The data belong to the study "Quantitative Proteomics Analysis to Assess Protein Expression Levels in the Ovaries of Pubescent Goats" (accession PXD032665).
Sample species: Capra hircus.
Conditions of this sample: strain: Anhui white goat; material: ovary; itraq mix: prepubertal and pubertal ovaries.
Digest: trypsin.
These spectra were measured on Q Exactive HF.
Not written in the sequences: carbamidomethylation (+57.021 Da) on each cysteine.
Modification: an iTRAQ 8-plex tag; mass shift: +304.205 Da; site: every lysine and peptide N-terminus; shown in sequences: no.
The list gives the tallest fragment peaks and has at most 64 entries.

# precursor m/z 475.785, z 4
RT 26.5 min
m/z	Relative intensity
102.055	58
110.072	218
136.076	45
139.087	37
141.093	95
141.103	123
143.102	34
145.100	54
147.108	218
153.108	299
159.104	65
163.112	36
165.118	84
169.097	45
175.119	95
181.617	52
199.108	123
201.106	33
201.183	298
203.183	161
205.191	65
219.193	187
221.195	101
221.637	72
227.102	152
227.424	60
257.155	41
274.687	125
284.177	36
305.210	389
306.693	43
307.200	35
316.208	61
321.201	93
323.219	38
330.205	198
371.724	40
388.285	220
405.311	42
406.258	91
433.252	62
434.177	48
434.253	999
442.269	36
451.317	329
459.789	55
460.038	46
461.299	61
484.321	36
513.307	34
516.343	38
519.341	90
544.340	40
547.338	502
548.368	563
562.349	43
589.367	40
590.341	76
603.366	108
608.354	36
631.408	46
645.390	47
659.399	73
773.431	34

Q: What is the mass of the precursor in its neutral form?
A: 1899.111 Da, found by subtracting 1.00728 from the m/z and multiplying the difference by 4.

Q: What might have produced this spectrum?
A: ELPEKM(ox)PK - very strong, 99%

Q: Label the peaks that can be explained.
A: 102.055 (immonium E), 274.687 (y2^2), 305.210 (tag ion), 406.258 (a1), 434.253 (b1), 451.317 (y1), 459.789 (p-CH4SO^4), 460.038 (p-CH4SO^4 M+1), 519.341 (a2), 547.338 (b2), 548.368 (y2), 603.366 (b5^2), 631.408 (y3-CH4SO), 659.399 (internal PEK), 773.431 (b4)

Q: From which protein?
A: Decorin (A0A8C2RH96), residues 144 to 151; number of other genes with the same peptide: 6.

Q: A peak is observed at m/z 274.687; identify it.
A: The peak at m/z 274.687 is the ion y2^2, which here means the last 2 residues (PK), charge 2+.

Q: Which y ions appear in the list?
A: y1 and y2.

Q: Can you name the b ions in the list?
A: b1, b2, b4 and b5.